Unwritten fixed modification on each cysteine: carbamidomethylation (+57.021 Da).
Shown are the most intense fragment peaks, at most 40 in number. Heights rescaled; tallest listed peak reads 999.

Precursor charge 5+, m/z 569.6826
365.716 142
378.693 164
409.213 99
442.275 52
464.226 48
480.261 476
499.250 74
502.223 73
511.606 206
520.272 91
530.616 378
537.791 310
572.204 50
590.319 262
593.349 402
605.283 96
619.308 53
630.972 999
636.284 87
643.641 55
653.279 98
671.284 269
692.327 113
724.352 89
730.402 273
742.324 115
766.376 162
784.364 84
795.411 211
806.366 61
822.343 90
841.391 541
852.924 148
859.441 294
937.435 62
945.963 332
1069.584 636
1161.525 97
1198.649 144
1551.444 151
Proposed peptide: VMTHDSIGLGEDGPTHQPIEHIASFR
How sure: near certain
Calculated monoisotopic mass: 2843.3661 Da; Matched intensity: 72%; Bonds covered: 13 of 25; Observed mass: 2843.377 Da; Residues whose order the peaks leave open: V1-S6, G10-E11, P14-Q17, P18-I19, S24-R26
What each peak is:
365.716 142 n/a
378.693 164 n/a
409.213 99 y(3)
442.275 52 n/a
464.226 48 internal PTHQ
480.261 476 y(4)
499.250 74 n/a
502.223 73 n/a
511.606 206 y(13)³⁺
520.272 91 n/a
530.616 378 y(14)³⁺
537.791 310 n/a
572.204 50 n/a
590.319 262 y(10)-H2O²⁺
593.349 402 y(5)
605.283 96 n/a
619.308 53 n/a
630.972 999 y(17)³⁺
636.284 87 n/a
643.641 55 n/a
653.279 98 b(6)-H2O
671.284 269 b(6)
692.327 113 n/a
724.352 89 n/a
730.402 273 y(6)
742.324 115 n/a
766.376 162 n/a
784.364 84 b(7)
795.411 211 y(14)²⁺
806.366 61 n/a
822.343 90 n/a
841.391 541 b(8)
852.924 148 y(15)²⁺
859.441 294 y(7)
937.435 62 y(17)-NH3²⁺
945.963 332 y(17)²⁺
1069.584 636 y(9)
1161.525 97 n/a
1198.649 144 n/a
1551.444 151 n/a

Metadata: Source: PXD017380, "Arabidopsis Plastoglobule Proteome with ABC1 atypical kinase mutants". The sample analysed here came from Arabidopsis thaliana. Sample conditions: strain: Col-0; time: 2.5 weeks growth; medium: soil, 16 hour photoperiod. Cleavage enzyme: trypsin. Acquisition instrument: Q Exactive.